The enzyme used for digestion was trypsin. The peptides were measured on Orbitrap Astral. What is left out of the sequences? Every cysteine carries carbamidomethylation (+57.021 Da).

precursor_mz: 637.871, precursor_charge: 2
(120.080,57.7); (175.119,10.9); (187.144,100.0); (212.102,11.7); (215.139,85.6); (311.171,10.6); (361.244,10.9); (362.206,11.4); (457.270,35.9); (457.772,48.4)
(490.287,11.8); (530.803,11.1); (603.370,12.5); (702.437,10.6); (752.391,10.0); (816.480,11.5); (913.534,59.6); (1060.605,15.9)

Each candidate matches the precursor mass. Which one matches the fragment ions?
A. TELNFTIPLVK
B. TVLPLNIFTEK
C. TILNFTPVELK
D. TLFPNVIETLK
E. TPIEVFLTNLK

Which one? D, TLFPNVIETLK. Tally of matched b and y ions: 0 for A, 0 for B, 3 for C, 11 for D and 0 for E.

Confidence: 85%
Alternative assignments: TLFPNVIETIK [10%]
Annotated peaks under the best match:
y3: 361.244
y4: 490.287
y5: 603.370
y6: 702.437
y7: 816.480
y8: 913.534
y8(2+): 457.270
y9: 1060.605
y9(2+): 530.803
b2: 215.139
b3: 362.206
a2: 187.144
internal-PN: 212.102
internal-PNV: 311.171
imm(F): 120.080